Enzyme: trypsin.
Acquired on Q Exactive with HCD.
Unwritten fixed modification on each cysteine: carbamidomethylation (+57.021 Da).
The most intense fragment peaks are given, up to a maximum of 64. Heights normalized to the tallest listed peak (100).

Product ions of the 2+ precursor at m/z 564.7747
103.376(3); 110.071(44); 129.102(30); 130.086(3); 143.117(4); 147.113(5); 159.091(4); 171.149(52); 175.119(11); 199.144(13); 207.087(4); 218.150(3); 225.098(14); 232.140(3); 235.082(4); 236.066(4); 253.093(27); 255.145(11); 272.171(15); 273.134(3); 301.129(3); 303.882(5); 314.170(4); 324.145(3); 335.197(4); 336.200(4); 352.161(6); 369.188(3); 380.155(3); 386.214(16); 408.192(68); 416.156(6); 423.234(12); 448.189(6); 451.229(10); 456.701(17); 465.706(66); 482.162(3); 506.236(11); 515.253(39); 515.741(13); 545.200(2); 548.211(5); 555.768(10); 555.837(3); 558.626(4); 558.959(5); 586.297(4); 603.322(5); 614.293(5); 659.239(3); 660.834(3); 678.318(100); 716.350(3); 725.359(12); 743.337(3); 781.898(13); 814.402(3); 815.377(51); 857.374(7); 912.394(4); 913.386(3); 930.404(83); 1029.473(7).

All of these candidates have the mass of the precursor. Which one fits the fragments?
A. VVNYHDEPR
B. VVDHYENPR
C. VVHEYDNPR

(B)
The b and y ions that match come to 7 for A, 16 for B and 10 for C.

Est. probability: 0.99
Ion assignments:
ion	m/z
Imm-H	110.071
a2+	171.149
y1+	175.119
b2+	199.144
internal-DH-CO	225.098
internal-DH	253.093
y2-NH3+	255.145
y2+	272.171
internal-HY-CO	273.134
internal-HY	301.129
b3+	314.170
internal-VDH	352.161
y3-NH3+	369.188
y3+	386.214
y6++	408.192
internal-DHY	416.156
a4+	423.234
b4+	451.229
y7-H2O++	456.701
y7++	465.706
y8-H2O++	506.236
y4+	515.253
internal-DHYE	545.200
parent-H2O++	555.768
a5+	586.297
b5+	614.293
y5+	678.318
b6+	743.337
y6+	815.377
b7+	857.374
y7-H2O+	912.394
y7-NH3+	913.386
y7+	930.404
y8+	1029.473